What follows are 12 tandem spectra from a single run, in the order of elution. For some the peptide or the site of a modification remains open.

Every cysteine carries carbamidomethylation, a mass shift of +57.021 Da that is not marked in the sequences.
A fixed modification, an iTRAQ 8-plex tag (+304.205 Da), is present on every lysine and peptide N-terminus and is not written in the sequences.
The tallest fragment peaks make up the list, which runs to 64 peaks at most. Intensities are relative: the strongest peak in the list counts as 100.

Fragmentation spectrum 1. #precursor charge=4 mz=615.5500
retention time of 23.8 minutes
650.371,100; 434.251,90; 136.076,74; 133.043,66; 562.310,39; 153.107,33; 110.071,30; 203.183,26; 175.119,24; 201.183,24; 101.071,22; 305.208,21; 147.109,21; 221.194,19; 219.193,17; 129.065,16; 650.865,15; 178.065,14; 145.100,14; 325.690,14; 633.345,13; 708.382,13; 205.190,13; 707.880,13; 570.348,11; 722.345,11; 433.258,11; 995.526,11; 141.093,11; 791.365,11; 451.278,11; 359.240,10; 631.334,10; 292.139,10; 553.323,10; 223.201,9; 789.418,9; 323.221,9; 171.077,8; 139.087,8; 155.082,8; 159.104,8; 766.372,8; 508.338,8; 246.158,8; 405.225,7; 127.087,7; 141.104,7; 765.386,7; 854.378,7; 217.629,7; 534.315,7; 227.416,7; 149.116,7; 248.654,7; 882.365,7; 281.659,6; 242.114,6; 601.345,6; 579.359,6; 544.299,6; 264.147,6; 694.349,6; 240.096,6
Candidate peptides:
1. EQCCYN[Deamidated]CGKPGHLAR (highly likely, 90%)
Cleavages seen: 12 of 14
Precursor neutral mass: 2458.171 Da
Peaks accounted for:
175.119: y1
246.158: y2
359.240: y3
248.654: y4^2
553.323: y5
650.371: y6
325.690: y6^2
570.348: y8^2
707.880: y10^2
789.418: y11^2
434.251: b1
562.310: b2
722.345: b3
882.365: b4
633.345: y6-NH3
544.299: b2-H2O
534.315: a2
694.349: a3
854.378: a4
127.087: internal-PG-CO
155.082: internal-PG
292.139: internal-PGH
405.225: internal-PGHL
765.386: internal-N[Deamidated]CGK
101.071: imm. Q
110.071: imm. H
133.043: imm. C(cam)
136.076: imm. Y
708.382: y10^2 M+1

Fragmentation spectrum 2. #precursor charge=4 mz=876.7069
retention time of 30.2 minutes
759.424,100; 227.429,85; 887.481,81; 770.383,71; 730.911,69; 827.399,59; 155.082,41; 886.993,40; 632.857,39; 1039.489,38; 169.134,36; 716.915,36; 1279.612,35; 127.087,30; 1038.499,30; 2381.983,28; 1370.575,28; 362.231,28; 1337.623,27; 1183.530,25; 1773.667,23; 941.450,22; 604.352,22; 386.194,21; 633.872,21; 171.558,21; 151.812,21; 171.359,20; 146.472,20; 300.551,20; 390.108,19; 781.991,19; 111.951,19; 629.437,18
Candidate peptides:
1. GP[Oxidation]KGENGPVGPTGPVGAAGPSGPNGP[Oxidation]P[Oxidation]GPAGSR (less likely, 20%)
2. GP[Oxidation]KGENGPVGPTGPVGAAGPSGPNGPP[Oxidation]GP[Oxidation]AGSR (less likely, 20%)
Localization is not certain.
Precursor neutral mass: 3502.798 Da
Peaks accounted for for the leading candidate:
770.383: y8
827.399: y9
941.450: y10
1038.499: y11
1279.612: y14
362.231: b1
604.352: b6^2
632.857: b7^2
730.911: b9^2
759.424: b10^2
886.993: b13^2
127.087: internal-GP-CO
155.082: internal-GP

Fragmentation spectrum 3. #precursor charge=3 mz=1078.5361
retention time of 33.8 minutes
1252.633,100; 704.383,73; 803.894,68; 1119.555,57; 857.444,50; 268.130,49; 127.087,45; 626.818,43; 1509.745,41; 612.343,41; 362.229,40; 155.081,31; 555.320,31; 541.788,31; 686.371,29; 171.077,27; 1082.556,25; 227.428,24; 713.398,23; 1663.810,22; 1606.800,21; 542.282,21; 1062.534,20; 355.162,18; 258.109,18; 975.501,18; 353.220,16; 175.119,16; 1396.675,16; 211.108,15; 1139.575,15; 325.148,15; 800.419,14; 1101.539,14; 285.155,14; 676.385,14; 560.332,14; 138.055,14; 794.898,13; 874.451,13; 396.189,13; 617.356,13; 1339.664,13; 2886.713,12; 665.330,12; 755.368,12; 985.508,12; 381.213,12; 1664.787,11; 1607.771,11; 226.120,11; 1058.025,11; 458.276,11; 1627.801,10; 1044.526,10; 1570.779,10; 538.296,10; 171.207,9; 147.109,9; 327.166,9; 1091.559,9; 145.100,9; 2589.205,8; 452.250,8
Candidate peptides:
1. GPTGSP[Oxidation]GTSGPP[Oxidation]GLAGPP[Oxidation]GSP[Oxidation]GPQGSTGPP[Oxidation]GIR (more likely than not, 70%)
Precursor neutral mass: 3232.586 Da
Peaks accounted for:
175.119: y1
458.276: y4
555.320: y5
612.343: y6
713.398: y7
800.419: y8
857.444: y9
985.508: y10
1082.556: y11
541.788: y11^2
1139.575: y12
1252.633: y13
626.818: y13^2
1339.664: y14
1396.675: y15
1509.745: y16
755.368: y16^2
1606.800: y17
803.894: y17^2
1663.810: y18
1058.025: y23^2
362.229: b1
560.332: b3
617.356: b4
704.383: b5
874.451: b7
975.501: b8
1062.534: b9
1119.555: b10
1570.779: b15
1627.801: b16
538.296: y5-NH3
794.898: y17-H2O^2
686.371: b5-H2O
1044.526: b9-H2O
1101.539: b10-H2O
1091.559: a10
127.087: internal-GP-CO
155.081: internal-GP
171.077: internal-P[Oxidation]G
211.108: internal-PP[Oxidation]
226.120: internal-PQ
258.109: internal-GSP[Oxidation]
268.130: internal-GPP[Oxidation]
325.148: internal-GPP[Oxidation]G
355.162: internal-SGPP[Oxidation]
381.213: internal-PP[Oxidation]GL
396.189: internal-P[Oxidation]GPQ
452.250: internal-PP[Oxidation]GLA

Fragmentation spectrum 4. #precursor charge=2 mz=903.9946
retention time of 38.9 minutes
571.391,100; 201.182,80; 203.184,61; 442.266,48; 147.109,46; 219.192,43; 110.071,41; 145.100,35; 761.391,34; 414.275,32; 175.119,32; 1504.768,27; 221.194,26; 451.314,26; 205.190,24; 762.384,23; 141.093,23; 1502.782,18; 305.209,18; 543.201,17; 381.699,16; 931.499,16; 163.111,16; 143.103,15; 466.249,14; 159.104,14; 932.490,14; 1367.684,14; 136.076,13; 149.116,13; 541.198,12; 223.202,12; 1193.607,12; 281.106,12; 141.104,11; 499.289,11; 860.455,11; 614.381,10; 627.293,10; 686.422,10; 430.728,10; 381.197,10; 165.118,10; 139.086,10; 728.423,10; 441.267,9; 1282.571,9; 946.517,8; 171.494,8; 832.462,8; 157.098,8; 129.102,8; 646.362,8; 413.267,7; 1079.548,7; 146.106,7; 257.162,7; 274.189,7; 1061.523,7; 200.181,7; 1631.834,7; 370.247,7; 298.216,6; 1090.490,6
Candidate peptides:
1. HGFDVAFNYK with an M+1 precursor (almost certain, 99%)
Cleavages seen: 9 of 9
Precursor neutral mass: 1805.975 Da (M+1 peak)
Peaks accounted for:
451.314: y1
614.381: y2
728.423: y3
946.517: y5
442.266: b1
499.289: b2
646.362: b3
761.391: b4
860.455: b5
430.728: b5^2
931.499: b6
466.249: b6^2
414.275: a1
832.462: a5
110.071: imm. H
136.076: imm. Y
305.209: whole tag

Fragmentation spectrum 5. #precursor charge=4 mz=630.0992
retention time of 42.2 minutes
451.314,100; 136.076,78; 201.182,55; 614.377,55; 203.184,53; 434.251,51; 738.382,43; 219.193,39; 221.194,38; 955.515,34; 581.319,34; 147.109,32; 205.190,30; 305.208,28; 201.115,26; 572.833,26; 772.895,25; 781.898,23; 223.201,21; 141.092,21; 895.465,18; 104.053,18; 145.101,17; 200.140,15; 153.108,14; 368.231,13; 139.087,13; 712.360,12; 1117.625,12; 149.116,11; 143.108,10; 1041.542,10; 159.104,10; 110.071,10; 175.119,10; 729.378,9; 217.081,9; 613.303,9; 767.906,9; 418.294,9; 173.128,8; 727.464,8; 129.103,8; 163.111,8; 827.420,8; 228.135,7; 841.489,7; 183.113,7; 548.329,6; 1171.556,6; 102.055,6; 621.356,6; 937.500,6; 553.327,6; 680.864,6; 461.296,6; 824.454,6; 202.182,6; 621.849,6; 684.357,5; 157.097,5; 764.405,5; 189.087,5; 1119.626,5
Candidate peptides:
1. EFMKDTDSINLYK with an M+1 precursor (almost certain, 99%)
Cleavages seen: 10 of 12
Precursor neutral mass: 2516.368 Da (M+1 peak)
Peaks accounted for:
451.314: y1
614.377: y2
727.464: y3
434.251: b1
581.319: b2
712.360: b3
572.833: b4^2
680.864: b6^2
738.382: b7^2
781.898: b8^2
895.465: b10^2
729.378: b7-H2O^2
772.895: b8-H2O^2
553.327: a2
684.357: a3
189.087: internal-DT-CO
217.081: internal-DT
548.329: internal-KD
764.405: internal-KDTD
102.055: imm. E
104.053: imm. M
136.076: imm. Y
305.208: whole tag

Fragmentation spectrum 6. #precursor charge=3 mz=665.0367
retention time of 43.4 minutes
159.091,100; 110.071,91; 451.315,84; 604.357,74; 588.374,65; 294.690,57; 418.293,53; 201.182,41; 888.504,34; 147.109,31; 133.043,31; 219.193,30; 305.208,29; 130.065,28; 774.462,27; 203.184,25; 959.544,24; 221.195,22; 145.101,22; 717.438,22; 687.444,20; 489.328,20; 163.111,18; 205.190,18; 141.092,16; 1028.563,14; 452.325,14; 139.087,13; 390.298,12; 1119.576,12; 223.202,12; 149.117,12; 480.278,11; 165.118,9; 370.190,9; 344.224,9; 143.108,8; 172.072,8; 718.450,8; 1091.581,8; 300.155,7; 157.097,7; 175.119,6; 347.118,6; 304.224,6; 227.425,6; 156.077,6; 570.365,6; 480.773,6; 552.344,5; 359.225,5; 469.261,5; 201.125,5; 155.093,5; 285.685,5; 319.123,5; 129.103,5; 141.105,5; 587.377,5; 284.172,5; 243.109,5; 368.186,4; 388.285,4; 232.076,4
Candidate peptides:
1. IADLGNACWVHK with an M+1 precursor (almost certain, 99%)
Cleavages seen: 11 of 11
Precursor neutral mass: 1992.088 Da (M+1 peak)
Peaks accounted for:
451.315: y1
588.374: y2
294.690: y2^2
687.444: y3
344.224: y3^2
418.293: b1
489.328: b2
604.357: b3
717.438: b4
774.462: b5
888.504: b6
959.544: b7
1119.576: b8
570.365: y2-H2O
390.298: a1
1091.581: a8
172.072: internal-GN
232.076: internal-AC
243.109: internal-GNA
300.155: internal-ADL
319.123: internal-CW-CO
347.118: internal-CW
110.071: imm. H
133.043: imm. C(cam)
159.091: imm. W
305.208: whole tag

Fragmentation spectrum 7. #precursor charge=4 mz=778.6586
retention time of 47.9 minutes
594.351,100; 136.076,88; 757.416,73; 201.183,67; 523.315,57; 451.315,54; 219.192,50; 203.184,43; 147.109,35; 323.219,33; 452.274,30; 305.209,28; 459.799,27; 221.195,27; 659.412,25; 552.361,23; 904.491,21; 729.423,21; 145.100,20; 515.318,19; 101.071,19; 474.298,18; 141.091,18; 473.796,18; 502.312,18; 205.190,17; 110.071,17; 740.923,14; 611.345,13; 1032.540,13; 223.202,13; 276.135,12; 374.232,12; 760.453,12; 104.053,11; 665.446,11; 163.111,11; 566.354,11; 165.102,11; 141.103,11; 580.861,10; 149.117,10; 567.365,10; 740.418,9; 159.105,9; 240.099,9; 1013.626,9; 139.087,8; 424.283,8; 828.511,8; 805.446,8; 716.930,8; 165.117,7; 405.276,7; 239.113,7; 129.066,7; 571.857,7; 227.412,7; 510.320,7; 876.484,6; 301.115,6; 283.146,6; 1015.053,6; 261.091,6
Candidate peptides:
1. FAAYFQQGDMESN[Deamidated]GKYITK (almost certain, 98%)
Cleavages seen: 13 of 18
Precursor neutral mass: 3110.605 Da
Peaks accounted for:
451.315: y1
552.361: y2
665.446: y3
828.511: y4
659.412: y6^2
716.930: y7^2
760.453: y8^2
452.274: b1
523.315: b2
594.351: b3
757.416: b4
904.491: b5
1032.540: b6
424.283: a1
566.354: a3
729.423: a4
876.484: a5
261.091: internal-ME
276.135: internal-FQ
301.115: internal-QGD
101.071: imm. Q
104.053: imm. M
136.076: imm. Y
305.209: whole tag

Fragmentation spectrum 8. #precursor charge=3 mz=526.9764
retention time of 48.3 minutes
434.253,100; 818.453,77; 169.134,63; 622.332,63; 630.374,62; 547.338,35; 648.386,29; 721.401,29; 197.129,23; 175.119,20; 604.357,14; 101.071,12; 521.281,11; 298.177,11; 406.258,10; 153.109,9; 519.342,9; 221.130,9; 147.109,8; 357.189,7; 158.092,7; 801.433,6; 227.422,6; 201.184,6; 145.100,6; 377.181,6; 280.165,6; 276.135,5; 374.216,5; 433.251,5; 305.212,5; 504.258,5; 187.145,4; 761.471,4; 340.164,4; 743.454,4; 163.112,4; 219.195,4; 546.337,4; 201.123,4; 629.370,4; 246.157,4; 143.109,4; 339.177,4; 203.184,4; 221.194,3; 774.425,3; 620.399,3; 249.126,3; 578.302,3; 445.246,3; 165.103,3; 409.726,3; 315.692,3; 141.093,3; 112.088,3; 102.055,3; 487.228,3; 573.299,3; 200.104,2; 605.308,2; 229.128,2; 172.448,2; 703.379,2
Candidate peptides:
1. EITIPVTFQAR (almost certain, 99%)
Cleavages seen: 10 of 10
Precursor neutral mass: 1577.907 Da
Cleavage: one end was not made by the enzyme
Peaks accounted for:
175.119: y1
246.157: y2
374.216: y3
521.281: y4
622.332: y5
721.401: y6
818.453: y7
409.726: y7^2
434.253: b1
547.338: b2
648.386: b3
761.471: b4
158.092: y1-NH3
229.128: y2-NH3
357.189: y3-NH3
504.258: y4-NH3
605.308: y5-NH3
703.379: y6-H2O
801.433: y7-NH3
630.374: b3-H2O
743.454: b4-H2O
406.258: a1
519.342: a2
620.399: a3
169.134: internal-PV-CO
197.129: internal-PV
200.104: internal-QA
201.123: internal-VT
221.130: internal-TF-CO
249.126: internal-TF
276.135: internal-FQ
280.165: internal-PVT-H2O
298.177: internal-PVT
377.181: internal-TFQ
445.246: internal-PVTF
573.299: internal-PVTFQ
101.071: imm. Q
102.055: imm. E
112.088: imm. R-NH3
305.212: whole tag

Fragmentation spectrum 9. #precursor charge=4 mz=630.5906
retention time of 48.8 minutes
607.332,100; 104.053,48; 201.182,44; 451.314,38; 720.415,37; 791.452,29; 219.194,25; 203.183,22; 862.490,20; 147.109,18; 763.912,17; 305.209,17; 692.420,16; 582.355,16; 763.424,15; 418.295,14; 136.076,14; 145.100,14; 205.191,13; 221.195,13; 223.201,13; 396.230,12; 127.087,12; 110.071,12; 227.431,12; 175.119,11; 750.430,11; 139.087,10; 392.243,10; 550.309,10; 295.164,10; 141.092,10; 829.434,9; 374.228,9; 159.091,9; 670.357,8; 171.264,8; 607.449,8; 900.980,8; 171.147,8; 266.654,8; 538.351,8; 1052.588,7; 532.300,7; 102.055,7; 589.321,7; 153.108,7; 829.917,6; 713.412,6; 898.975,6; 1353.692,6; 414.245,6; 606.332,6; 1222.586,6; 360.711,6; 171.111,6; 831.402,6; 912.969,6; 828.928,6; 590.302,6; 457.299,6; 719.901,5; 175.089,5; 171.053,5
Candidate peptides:
1. SGTGIAAMSVMRPEMIMK with an M+1 precursor (almost certain, 99%)
Cleavages seen: 10 of 17
Precursor neutral mass: 2518.333 Da (M+1 peak)
Peaks accounted for:
451.314: y1
582.355: y2
670.357: y8^2
719.901: y9^2
828.928: y11^2
392.243: b1
550.309: b3
607.332: b4
720.415: b5
791.452: b6
862.490: b7
532.300: b3-H2O
589.321: b4-H2O
692.420: a5
171.111: internal-GI
102.055: imm. E
104.053: imm. M
305.209: whole tag
829.434: y11^2 M+1

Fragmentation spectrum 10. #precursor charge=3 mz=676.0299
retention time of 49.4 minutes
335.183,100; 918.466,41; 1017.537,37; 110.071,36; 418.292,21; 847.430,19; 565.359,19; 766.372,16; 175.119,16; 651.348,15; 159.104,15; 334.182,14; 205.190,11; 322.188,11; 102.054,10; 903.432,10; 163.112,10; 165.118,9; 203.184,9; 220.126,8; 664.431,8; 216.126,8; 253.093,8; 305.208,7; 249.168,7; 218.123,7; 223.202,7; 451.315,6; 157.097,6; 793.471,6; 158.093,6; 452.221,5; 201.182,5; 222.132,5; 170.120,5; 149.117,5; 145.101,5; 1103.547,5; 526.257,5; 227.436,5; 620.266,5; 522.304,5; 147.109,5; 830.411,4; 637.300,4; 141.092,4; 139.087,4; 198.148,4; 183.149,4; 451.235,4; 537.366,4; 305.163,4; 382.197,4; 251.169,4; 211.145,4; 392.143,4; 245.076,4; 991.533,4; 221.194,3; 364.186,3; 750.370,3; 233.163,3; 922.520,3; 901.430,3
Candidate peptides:
1. LFVEESIHDEFVTR with an M+1 precursor (highly likely, 90%)
Cleavages seen: 10 of 13
Precursor neutral mass: 2025.068 Da (M+1 peak)
Peaks accounted for:
175.119: y1
522.304: y4
651.348: y5
766.372: y6
903.432: y7
452.221: y7^2
1103.547: y9
418.292: b1
565.359: b2
664.431: b3
793.471: b4
922.520: b5
158.093: y1-NH3
991.533: b6-H2O
537.366: a2
392.143: internal-DEF
102.054: imm. E
110.071: imm. H

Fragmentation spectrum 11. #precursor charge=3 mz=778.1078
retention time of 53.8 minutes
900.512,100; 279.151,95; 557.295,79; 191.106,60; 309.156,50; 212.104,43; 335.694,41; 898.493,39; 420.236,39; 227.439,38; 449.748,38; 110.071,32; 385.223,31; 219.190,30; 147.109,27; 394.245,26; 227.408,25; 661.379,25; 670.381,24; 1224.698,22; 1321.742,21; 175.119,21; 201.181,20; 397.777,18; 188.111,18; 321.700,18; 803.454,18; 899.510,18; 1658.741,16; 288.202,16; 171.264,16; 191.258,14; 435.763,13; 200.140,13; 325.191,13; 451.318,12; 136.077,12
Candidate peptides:
1. N[Deamidated]HLVEIPPNLPSSLVELR (almost certain, 99%)
Cleavages seen: 11 of 17
Precursor neutral mass: 2331.302 Da
Peaks accounted for:
175.119: y1
288.202: y2
803.454: y7
900.512: y8
1224.698: y11
1321.742: y12
661.379: y12^2
420.236: b1
557.295: b2
279.151: b2^2
670.381: b3
335.694: b3^2
385.223: b4^2
898.493: b5
449.748: b5^2
212.104: internal-PN
309.156: internal-PPN
110.071: imm. H

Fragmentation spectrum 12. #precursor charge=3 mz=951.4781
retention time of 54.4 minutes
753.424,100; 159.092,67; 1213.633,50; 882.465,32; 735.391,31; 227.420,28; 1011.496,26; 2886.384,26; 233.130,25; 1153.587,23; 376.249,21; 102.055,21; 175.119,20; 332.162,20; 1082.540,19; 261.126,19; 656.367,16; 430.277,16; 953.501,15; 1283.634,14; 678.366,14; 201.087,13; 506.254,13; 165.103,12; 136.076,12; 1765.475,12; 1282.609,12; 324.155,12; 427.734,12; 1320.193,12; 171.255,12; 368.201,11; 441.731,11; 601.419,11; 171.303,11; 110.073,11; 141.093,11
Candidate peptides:
1. AAGSSGFEAAEIGWPYAEPPEALAR with an M+1 precursor (almost certain, 99%)
Cleavages seen: 15 of 24
Precursor neutral mass: 2851.412 Da (M+1 peak)
Peaks accounted for:
175.119: y1
430.277: y4
656.367: y6
753.424: y7
441.731: y8^2
953.501: y9
1213.633: y11
376.249: b1
678.366: b5
735.391: b6
882.465: b7
1011.496: b8
1082.540: b9
1153.587: b10
1282.609: b11
201.087: internal-EA
324.155: internal-EPP
332.162: internal-PYA
102.055: imm. E
136.076: imm. Y
159.092: imm. W

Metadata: This one is from Capra hircus. Recorded for this sample: strain: Anhui white goat; material: ovary; itraq mix: prepubertal and pubertal ovaries. Cleavage enzyme: trypsin. Spectra were acquired on Q Exactive HF.